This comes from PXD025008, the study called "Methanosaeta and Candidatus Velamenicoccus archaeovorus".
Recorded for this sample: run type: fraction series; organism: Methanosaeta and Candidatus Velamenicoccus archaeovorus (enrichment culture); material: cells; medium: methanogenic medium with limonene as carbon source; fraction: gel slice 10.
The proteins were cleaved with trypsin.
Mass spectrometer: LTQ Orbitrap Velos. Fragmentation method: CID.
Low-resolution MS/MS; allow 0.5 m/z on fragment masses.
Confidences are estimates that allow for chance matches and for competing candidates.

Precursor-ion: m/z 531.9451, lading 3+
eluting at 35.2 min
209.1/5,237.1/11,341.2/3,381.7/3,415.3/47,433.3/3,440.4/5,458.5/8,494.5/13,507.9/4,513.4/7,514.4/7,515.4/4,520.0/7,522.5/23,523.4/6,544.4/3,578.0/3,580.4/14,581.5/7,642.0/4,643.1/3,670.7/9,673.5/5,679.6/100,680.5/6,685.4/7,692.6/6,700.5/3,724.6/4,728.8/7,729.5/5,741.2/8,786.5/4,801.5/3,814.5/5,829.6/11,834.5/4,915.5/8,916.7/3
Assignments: 341.2 = y3 +GHK, 440.4 = y4 +V, 685.4 = y6 +NM, 814.5 = y7 +E, 915.5 = y8 +T, 458.5 = y8²⁺, 507.9 = y9²⁺ +V, 679.6 = y12²⁺ +PVF, 237.1 = b2 +HV, 433.3 = b4 +PV, 580.4 = b5 +F, 578.0 = b10²⁺, 724.6 = b13²⁺ +VGH, 670.7 = y12-H2O²⁺, 415.3 = b4-H2O, 916.7 = y8 isotope
Peptide call: HVPVFVTENMVGHK
Certainty: 99%
Next best: none close
Mods: none | Molecular formula: C72H112N20O19S | Precursor error: +0.1 ppm | Backbone bonds with an ion: 9 of 13 | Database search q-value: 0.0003 | Neutral mass: 1592.813 Da